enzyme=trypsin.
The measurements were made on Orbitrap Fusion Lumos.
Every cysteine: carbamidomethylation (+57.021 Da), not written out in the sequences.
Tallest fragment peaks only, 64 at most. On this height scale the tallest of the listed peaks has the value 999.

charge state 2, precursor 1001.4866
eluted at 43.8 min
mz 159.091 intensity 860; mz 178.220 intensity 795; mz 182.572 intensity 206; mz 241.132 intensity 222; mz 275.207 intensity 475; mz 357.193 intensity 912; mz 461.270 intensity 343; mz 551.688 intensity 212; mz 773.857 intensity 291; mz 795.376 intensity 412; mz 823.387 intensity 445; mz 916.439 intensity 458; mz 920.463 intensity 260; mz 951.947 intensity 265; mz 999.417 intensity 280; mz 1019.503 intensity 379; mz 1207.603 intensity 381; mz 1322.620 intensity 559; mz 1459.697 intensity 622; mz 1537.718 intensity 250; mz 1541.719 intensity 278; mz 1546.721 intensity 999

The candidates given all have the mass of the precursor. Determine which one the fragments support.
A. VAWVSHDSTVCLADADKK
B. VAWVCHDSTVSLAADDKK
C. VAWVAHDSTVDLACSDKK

It's A: VAWVSHDSTVCLADADKK. How many b and y ions match? 15 for A, 7 for B and 7 for C.

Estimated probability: 0.99
Ion assignments:
159.091	imm W
275.207	y(2)
357.193	b(3)
461.270	y(4)
773.857	y(14)^2+
795.376	b(7)
823.387	y(15)^2+
916.439	y(16)^2+
920.463	y(8)
951.947	y(17)^2+
1019.503	y(9)
1207.603	y(11)
1322.620	y(12)
1459.697	y(13)
1541.719	b(14)
1546.721	y(14)